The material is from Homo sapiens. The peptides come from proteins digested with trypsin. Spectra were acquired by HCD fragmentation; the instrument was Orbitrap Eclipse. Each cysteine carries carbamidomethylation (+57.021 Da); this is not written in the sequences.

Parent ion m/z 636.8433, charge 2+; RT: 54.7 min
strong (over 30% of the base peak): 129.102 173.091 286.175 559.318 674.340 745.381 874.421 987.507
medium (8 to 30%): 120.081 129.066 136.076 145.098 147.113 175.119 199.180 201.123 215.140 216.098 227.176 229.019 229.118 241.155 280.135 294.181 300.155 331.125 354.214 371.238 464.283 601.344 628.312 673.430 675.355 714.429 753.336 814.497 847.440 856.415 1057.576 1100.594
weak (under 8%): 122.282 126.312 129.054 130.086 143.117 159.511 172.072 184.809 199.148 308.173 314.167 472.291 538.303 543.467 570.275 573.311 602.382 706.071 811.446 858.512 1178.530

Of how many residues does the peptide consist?
12 residues in total.

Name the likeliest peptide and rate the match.
TALLEAN(+0.98)STPVR
Assignment confidence: 0.99

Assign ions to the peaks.
175.119: y1
371.238: y3
472.291: y4
559.318: y5
674.340: y6
745.381: y7
874.421: y8
987.507: y9
1100.594: y10
173.091: b2
286.175: b3
354.214: y3-NH3
856.415: y8-H2O
145.098: a2
199.180: int LL-CO
227.176: int LL

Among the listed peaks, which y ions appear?
y1, y3, y4, y5, y6, y7, y8, y9 and y10.